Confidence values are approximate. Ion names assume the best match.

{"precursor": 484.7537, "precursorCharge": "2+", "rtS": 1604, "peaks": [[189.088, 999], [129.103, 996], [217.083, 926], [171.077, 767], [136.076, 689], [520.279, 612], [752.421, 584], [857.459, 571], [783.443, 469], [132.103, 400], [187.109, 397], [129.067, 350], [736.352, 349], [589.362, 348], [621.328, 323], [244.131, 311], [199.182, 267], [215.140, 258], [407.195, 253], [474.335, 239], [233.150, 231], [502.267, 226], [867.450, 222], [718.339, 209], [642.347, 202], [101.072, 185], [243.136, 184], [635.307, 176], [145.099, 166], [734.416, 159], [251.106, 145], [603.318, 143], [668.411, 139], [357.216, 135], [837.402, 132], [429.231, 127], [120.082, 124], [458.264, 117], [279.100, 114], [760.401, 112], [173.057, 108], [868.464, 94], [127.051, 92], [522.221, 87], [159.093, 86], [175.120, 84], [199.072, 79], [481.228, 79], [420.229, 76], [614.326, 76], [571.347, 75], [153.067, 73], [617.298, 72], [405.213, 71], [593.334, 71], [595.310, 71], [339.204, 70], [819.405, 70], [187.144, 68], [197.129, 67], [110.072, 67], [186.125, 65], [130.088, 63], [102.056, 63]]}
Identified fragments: 132.103 = y1 | 233.150 = y2 | 474.335 = y4 | 589.362 = y5 | 752.421 = y6 | 867.450 = y7 | 217.083 = b2 | 736.352 = b6 | 837.402 = b7 | 215.140 = y2-H2O | 571.347 = y5-H2O | 734.416 = y6-H2O | 199.072 = b2-H2O | 718.339 = b6-H2O | 189.088 = a2 | 357.216 = internal-DKL | 407.195 = internal-YDK | 458.264 = internal-DKLT | 520.279 = internal-YDKL | 522.221 = internal-DYDK | 136.076 = Y immonium
Best match: TDYDKLTL (very high)
Molecular formula: C43H69N9O16
Error: +6.8 ppm
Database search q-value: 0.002
Precursor neutral mass: 967.493 Da

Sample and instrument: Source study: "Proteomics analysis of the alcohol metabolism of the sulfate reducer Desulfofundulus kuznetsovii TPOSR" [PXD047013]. Sample source (organism): Desulfofundulus sp. TPOSR. Sample details: strain: TPOSR (DSM 110707); genome: GCF_011393055.1; material: cells; treatment: methanol (20 mM) as electron donor; time: mid-exponential phase. Digestion enzyme: trypsin. Instrument = Orbitrap Exploris 480; fragmentation = HCD.